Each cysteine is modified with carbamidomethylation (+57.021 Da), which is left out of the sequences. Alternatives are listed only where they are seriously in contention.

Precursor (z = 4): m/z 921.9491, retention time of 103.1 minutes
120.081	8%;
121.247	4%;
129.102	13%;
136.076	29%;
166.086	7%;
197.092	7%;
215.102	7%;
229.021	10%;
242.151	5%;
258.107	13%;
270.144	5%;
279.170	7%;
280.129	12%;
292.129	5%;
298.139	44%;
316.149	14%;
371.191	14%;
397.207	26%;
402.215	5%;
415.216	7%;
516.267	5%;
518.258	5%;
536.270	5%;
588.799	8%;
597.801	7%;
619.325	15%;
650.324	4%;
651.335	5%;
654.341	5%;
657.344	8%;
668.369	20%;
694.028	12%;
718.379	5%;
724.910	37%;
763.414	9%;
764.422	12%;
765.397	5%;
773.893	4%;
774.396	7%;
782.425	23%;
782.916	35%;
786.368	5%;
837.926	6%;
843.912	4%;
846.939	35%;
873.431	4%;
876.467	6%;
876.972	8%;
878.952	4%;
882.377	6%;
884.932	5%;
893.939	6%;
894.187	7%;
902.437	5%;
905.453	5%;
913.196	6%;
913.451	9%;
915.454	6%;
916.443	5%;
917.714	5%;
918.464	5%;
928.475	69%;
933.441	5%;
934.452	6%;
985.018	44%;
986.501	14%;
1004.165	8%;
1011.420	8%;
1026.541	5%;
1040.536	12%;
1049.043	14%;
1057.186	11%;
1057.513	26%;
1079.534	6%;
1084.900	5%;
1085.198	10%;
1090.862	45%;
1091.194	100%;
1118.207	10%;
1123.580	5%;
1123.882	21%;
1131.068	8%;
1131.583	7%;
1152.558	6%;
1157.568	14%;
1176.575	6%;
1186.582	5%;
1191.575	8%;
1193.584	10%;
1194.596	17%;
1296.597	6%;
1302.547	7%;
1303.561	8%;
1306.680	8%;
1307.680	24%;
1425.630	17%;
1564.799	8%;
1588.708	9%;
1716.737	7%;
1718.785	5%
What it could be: {"(ac)-ATTVTCTRFTDEYQLYEDIGKGAFSVVRRCV": "90%"}
PTMs: acetylation on the N-terminus
Chemical formula: C160H250N44O52S2
Calculated mass: 3683.7712 Da
Backbone bonds with an ion: 14 of 30
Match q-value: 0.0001
Protein's organism: Homo sapiens
Precursor neutral mass: 3683.767 Da
Residues the ladder does not order: A1-T2, C6-R8, F9-D11, G20-V31
Identified fragments: 668.37 y12²⁺; 724.91 y13²⁺; 782.43 y14²⁺; 846.94 y15²⁺; 928.48 y16²⁺; 619.33 y16³⁺; 985.02 y17²⁺; 1049.04 y18²⁺; 1057.19 y26³⁺; 1090.86 y27³⁺; 1123.88 y28³⁺; 1157.57 y29³⁺; 215.10 b2; 316.15 b3; 415.22 b4; 516.27 b5; 933.44 b8; 1296.60 b11; 1425.63 b12; 1588.71 b13; 1716.74 b14; 837.93 y15-H2O²⁺; 1040.54 y18-NH3²⁺; 1186.58 y20-NH3²⁺; 197.09 b2-H2O; 298.14 b3-H2O; 397.21 b4-H2O; 905.45 a8; 242.15 QL internal; 292.13 YQ internal; 120.08 imm F; 136.08 imm Y; 1057.51 y26³⁺ iso1; 1091.19 y27³⁺ iso1
Probable second peptide in the scan: KMAATFIGNSTAIQELF/2 at m/z 921.47, with 166.09 y1; 279.17 y2; 402.22 b4; 536.27 y4; 763.41 b7; 1079.53 y10; 1306.68 b13

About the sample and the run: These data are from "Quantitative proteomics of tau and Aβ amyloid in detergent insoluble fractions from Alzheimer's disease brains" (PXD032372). Species of origin: Homo sapiens. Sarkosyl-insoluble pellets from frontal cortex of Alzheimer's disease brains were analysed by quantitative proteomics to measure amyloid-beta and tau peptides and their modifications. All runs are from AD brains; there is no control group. Sample conditions: material: frontal cortex; clinical group: Alzheimer's disease. Digestion protease: Lys-N. How were the spectra acquired? On Orbitrap Eclipse, using HCD.